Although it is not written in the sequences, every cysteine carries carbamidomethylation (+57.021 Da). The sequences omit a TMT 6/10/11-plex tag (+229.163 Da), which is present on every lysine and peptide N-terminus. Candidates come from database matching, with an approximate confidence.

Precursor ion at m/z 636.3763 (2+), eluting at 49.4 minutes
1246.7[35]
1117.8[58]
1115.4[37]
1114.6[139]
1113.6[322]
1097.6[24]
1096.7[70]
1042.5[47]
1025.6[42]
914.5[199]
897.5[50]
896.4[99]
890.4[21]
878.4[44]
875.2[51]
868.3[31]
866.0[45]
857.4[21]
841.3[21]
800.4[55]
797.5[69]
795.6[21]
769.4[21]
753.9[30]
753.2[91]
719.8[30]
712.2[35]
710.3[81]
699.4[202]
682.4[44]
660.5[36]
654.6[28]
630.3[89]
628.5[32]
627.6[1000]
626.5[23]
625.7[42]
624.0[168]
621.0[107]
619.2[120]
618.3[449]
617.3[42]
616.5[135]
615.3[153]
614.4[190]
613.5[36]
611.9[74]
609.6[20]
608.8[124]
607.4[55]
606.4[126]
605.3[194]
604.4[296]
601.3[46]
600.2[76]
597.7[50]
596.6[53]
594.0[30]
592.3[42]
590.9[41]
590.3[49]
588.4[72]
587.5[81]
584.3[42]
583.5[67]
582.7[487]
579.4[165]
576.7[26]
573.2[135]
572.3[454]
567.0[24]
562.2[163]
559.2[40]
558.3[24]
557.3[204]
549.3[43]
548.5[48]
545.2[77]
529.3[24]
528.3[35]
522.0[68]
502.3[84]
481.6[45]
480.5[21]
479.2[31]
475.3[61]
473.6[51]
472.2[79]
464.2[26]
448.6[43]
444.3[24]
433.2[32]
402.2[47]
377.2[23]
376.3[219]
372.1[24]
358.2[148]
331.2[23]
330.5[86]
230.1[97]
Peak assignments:
376.3 y1+ +K
475.3 y2+ +V
562.2 y3+ +S
699.4 y4+ +H
800.4 y5+ +T
914.5 y6+ +N
358.2 b1+ +Q
472.2 b2+ +N
710.3 b4+ +TH
797.5 b5+ +S
896.4 b6+ +V
878.4 b6-H2O+
444.3 a2+
627.6 parent-H2O++
377.2 y1+ isotope
Proposed peptides:
- QNTHSVK [0.99]
Theoretical neutral mass: 1270.7399 Da | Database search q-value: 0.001 | Neutral mass: 1270.738 Da | Order not fixed by the main ion series: none

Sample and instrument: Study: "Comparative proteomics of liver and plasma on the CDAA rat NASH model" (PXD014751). Taxon: Rattus norvegicus. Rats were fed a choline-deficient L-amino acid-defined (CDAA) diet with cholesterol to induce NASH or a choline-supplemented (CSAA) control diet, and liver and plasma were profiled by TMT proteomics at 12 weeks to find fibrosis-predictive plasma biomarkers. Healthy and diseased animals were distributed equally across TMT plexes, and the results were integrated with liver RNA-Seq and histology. Experimental condition: strain: Han Wistar (RjHan:WI); time: 12 weeks on diet; diet: CDAA and CSAA animals mixed in one TMT plex. The peptides result from digestion with trypsin. The spectra come from Orbitrap Fusion Lumos, and fragmentation was by CID. Fragment tolerance: 0.5 m/z.